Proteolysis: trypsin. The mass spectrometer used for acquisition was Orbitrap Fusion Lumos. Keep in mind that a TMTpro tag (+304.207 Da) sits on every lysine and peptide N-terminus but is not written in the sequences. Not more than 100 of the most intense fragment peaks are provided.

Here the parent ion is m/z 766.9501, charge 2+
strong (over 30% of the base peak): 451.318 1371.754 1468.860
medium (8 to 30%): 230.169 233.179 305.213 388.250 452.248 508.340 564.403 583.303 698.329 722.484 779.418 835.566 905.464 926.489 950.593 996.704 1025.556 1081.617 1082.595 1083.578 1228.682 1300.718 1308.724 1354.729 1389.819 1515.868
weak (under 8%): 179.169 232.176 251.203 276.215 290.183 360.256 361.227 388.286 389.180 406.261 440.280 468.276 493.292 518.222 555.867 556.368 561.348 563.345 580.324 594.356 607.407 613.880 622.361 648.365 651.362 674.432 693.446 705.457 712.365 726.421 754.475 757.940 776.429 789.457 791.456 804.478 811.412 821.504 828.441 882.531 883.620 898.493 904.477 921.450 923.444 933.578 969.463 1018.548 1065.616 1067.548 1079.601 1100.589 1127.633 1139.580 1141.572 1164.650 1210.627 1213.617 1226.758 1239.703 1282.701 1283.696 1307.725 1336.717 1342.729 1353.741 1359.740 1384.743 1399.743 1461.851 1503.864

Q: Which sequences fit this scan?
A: TSSAQFVGK
Conf.: 99%
Not ruled out: -

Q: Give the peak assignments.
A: 451.32 is y1; 508.34 is y2; 607.41 is y3; 754.48 is y4; 882.53 is y5; 1127.63 is y8; 406.26 is b1; 493.29 is b2; 580.32 is b3; 651.36 is b4; 779.42 is b5; 926.49 is b6; 1025.56 is b7; 898.49 is a6; 757.94 is precursor-18^2; 305.21 is intact tag

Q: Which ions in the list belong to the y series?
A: y1, y2, y3, y4, y5 and y8.

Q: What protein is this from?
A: Obscurin (Obscn, A2AAJ9), residues 3703 to 3711.

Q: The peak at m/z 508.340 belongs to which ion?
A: At m/z 508.340 the ion is y2, which denotes the last 2 residues (GK), charge 1+.